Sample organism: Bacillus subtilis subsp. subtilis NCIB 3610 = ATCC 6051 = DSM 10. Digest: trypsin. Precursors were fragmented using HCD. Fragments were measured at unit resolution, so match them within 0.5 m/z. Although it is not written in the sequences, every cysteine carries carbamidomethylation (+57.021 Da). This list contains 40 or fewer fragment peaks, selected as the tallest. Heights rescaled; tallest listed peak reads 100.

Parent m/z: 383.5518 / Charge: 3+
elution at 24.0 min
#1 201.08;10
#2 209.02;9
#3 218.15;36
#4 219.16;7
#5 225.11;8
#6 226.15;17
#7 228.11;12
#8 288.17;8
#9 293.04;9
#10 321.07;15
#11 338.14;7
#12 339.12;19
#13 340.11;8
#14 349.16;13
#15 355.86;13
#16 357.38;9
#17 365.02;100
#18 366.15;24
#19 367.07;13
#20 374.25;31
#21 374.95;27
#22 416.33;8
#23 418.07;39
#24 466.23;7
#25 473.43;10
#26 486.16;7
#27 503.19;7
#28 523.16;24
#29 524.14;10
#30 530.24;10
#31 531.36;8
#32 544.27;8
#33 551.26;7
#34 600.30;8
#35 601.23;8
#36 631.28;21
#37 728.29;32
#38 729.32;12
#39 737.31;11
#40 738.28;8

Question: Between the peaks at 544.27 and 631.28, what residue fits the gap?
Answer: The residue matching the gap of 87.01 is serine (S), residue mass 87.03.

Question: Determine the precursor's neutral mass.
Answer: Subtract 1.00728 from the m/z and multiply the result by 3: 1147.634 Da.

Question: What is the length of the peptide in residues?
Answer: Length: 10 residues.

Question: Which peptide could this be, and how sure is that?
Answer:
1. SLGYPSQIRK	99%

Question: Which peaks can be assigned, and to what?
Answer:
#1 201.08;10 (b2)
#2 209.02;9 (?)
#3 218.15;36 (?)
#4 219.16;7 (?)
#5 225.11;8 (?)
#6 226.15;17 (?)
#7 228.11;12 (?)
#8 288.17;8 (?)
#9 293.04;9 (?)
#10 321.07;15 (?)
#11 338.14;7 (?)
#12 339.12;19 (?)
#13 340.11;8 (?)
#14 349.16;13 (?)
#15 355.86;13 (?)
#16 357.38;9 (?)
#17 365.02;100 (y6++)
#18 366.15;24 (?)
#19 367.07;13 (?)
#20 374.25;31 (?)
#21 374.95;27 (?)
#22 416.33;8 (y3)
#23 418.07;39 (?)
#24 466.23;7 (?)
#25 473.43;10 (?)
#26 486.16;7 (?)
#27 503.19;7 (?)
#28 523.16;24 (?)
#29 524.14;10 (?)
#30 530.24;10 (?)
#31 531.36;8 (?)
#32 544.27;8 (y4)
#33 551.26;7 (?)
#34 600.30;8 (?)
#35 601.23;8 (?)
#36 631.28;21 (y5)
#37 728.29;32 (y6)
#38 729.32;12 (y6 13C)
#39 737.31;11 (?)
#40 738.28;8 (?)

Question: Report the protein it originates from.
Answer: 3-dehydroquinate synthase (aroB, P31102), residues 297 to 306.